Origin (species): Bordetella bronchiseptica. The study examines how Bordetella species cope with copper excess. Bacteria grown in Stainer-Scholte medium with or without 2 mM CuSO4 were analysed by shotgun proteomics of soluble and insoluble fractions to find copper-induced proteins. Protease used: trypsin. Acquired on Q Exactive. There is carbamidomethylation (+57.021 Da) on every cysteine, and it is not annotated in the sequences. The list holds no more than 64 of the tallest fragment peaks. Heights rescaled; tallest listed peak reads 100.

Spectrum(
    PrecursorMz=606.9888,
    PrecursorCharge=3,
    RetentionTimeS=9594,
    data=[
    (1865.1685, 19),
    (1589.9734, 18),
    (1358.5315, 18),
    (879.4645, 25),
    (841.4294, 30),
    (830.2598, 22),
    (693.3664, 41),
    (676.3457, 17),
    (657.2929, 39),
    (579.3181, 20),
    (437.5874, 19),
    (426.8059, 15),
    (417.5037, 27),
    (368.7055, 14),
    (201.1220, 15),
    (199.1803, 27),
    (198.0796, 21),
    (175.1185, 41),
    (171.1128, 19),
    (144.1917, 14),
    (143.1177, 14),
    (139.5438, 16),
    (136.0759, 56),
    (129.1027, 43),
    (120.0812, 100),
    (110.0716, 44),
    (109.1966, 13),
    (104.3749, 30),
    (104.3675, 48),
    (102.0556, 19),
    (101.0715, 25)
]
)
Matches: {"LAHDGYLAVSVNLYQR": "90%"}
Modified residues: none | Calculated monoisotopic mass: 1817.9424 Da | Mass error: +1.2 ppm | Share of listed intensity explained: 39% | Bond coverage: 6 of 15 | Organism: Bordetella bronchiseptica | Neutral mass: 1817.945 Da
Ions assigned: 101.07 -> immonium Q, 110.07 -> immonium H, 136.08 -> immonium Y, 175.12 -> y1, 579.32 -> y4, 657.29 -> b6, 676.35 -> y5-NH3, 693.37 -> y5, 841.43 -> b8, 879.46 -> y7